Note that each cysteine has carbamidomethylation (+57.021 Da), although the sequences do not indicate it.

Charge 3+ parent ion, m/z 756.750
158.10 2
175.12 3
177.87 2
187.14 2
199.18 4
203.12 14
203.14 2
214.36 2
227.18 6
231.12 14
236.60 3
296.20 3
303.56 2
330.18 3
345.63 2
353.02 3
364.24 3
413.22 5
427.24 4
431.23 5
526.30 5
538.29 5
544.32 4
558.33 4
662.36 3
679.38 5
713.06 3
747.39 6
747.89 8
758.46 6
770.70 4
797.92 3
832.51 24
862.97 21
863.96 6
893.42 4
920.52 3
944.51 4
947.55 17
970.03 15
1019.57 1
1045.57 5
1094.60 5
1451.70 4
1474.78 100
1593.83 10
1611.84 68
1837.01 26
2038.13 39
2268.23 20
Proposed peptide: MVVTLIHPIAMDDGLRFAIR (0.90)
Elemental formula: C102H170N28O26S2 | Intensity explained: 76% | Bonds covered: 9 of 19 | Observed mass: 2267.228 Da | Stretches of unproven order: M1-V2, P8-D12, G14-I19
Fragment annotation: y_1 175.12, int LI-28 199.18, a_2 203.12, int LI 227.18, b_2 231.12, b_3 330.18, b_4-18 413.22, b_4 431.23, b_5-18 526.30, b_5 544.32, y_6-17 758.46, y_14-17^2+ 797.92, y_7 832.51, y_15^2+ 862.97, y_8 947.55, y_17^2+ 970.03, y_18^2+ 1019.57, y_13 1474.78, y_14-18 1593.83, y_14 1611.84, y_18 2038.13, prec 2268.23

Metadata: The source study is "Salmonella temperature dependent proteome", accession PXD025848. organism=Salmonella enterica subsp. enterica serovar Typhimurium str. 14028S. Sample conditions: strain: 14028s (NCTC 12023); genotype: wild type; material: whole cell lysate; treatment: growth temperature 20 °C; medium: LB medium. The peptides result from digestion with trypsin. The instrument in this experiment was Q Exactive.